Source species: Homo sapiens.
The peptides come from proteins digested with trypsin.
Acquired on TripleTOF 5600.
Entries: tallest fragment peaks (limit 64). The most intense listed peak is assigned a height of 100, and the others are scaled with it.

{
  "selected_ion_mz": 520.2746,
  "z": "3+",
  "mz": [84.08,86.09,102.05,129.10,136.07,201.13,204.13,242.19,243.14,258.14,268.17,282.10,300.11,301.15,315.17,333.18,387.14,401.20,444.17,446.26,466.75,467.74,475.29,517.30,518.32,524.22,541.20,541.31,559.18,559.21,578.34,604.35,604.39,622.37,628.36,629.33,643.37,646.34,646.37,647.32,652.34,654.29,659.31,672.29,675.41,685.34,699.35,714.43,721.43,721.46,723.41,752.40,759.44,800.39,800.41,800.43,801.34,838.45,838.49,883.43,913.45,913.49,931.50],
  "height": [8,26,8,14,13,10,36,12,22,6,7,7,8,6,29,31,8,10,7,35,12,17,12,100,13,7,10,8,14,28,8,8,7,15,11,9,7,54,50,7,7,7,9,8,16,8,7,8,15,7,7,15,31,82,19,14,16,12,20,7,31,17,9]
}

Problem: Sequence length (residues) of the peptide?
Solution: It has 15 residues.

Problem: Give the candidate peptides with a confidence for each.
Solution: KLPSDSGDLEALEGK, secure

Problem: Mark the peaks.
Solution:
204.13 y2
333.18 y3
446.26 y4
517.30 y5
646.34 y6
659.31 y13++
242.19 b2
685.34 b7
800.39 b8
913.45 b9
315.17 y3-H2O
86.09 imm. L/I